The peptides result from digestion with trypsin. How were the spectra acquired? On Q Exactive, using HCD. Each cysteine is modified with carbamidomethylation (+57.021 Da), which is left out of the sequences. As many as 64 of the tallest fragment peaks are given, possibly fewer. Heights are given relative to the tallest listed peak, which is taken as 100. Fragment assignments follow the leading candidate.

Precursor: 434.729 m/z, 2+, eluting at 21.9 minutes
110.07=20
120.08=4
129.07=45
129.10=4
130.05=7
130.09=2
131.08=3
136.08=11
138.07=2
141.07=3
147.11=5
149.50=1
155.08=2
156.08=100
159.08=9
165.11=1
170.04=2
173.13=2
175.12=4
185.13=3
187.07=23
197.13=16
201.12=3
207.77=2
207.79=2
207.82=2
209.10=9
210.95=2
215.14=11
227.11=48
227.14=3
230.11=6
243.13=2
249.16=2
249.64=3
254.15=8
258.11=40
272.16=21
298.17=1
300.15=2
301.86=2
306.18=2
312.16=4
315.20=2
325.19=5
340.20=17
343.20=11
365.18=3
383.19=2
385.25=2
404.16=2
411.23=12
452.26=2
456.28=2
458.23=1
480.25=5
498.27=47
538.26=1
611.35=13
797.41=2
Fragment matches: 156.08 -> y1 +H, 227.11 -> y2 +A, 340.20 -> y3 +L, 411.23 -> y4 +A, 498.27 -> y5 +S, 249.64 -> y5(2+), 611.35 -> y6 +I, 306.18 -> y6(2+), 797.41 -> y8 +GE, 129.07 -> b2 +AG, 258.11 -> b3 +E, 458.23 -> b5 +IS, 138.07 -> y1-H2O, 209.10 -> y2-H2O, 480.25 -> y5-H2O, 230.11 -> a3, 131.08 -> int. SA-CO, 141.07 -> int. SA-H2O, 159.08 -> int. SA, 173.13 -> int. IS-CO, 185.13 -> int. AL, 187.07 -> int. GE, 201.12 -> int. IS, 215.14 -> int. EI-CO, 243.13 -> int. EI, 254.15 -> int. ISA-H2O, 272.16 -> int. ISA, 300.15 -> int. GEI, 343.20 -> int. SALA, 385.25 -> int. ISAL, 110.07 -> immonium H
Best match: AGEISALAH
Reliability: secure
Mods: none; Cleavage: one end was not made by the enzyme; Residues whose order the peaks leave open: none